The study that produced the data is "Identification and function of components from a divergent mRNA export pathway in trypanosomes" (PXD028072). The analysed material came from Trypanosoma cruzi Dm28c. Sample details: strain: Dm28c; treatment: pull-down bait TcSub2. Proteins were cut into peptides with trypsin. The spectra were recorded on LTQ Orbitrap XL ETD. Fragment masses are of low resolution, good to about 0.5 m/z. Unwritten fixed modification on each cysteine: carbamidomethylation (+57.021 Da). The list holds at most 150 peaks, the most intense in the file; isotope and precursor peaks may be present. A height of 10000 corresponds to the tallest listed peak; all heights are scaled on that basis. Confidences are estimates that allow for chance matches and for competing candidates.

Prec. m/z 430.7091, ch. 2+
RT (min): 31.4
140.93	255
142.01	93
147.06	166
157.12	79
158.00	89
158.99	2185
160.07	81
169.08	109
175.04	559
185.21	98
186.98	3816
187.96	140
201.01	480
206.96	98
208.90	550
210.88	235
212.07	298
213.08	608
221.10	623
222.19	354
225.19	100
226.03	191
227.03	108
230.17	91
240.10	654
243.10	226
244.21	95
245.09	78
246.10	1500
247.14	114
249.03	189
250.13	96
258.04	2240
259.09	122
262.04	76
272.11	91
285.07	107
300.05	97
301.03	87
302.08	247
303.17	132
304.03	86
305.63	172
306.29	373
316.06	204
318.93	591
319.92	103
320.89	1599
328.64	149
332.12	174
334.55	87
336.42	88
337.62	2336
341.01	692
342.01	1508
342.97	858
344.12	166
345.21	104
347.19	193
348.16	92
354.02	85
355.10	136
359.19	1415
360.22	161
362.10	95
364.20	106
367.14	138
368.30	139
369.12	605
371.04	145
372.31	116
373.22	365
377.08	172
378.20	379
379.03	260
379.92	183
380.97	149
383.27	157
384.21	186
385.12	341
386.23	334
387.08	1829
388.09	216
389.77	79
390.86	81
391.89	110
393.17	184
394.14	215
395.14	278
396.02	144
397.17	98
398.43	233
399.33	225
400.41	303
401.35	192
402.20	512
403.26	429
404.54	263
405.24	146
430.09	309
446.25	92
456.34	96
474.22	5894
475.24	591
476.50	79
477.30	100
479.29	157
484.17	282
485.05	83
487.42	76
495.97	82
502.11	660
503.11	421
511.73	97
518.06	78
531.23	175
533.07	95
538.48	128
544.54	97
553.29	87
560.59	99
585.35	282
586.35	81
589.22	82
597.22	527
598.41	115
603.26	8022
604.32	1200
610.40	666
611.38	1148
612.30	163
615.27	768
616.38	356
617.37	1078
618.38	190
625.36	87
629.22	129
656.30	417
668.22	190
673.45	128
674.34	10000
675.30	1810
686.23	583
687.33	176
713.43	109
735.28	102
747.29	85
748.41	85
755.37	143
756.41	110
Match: DAAEDLAR
Match probability: 0.99
Competing matches: none
PTMs: none; Intensity explained: 64%; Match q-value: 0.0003; From protein: RNA helicase (TCDM_07268, V5BEY7); Organism: Trypanosoma cruzi; Residues whose order the peaks leave open: D1-A2
Explained peaks: [(175.04, "y1"), (246.10, "y2"), (359.19, "y3"), (474.22, "y4"), (603.26, "y5"), (674.34, "y6"), (337.62, "y6^2+"), (186.98, "b2"), (258.04, "b3"), (387.08, "b4"), (502.11, "b5"), (615.27, "b6"), (686.23, "b7"), (656.30, "y6-H2O"), (240.10, "b3-H2O"), (369.12, "b4-H2O"), (484.17, "b5-H2O"), (597.22, "b6-H2O"), (158.99, "a2"), (360.22, "y3 isotope"), (388.09, "b4 isotope"), (475.24, "y4 isotope"), (485.05, "b5-H2O isotope"), (598.41, "b6-H2O isotope"), (604.32, "y5 isotope"), (616.38, "b6 isotope"), (675.30, "y6 isotope"), (687.33, "b7 isotope")]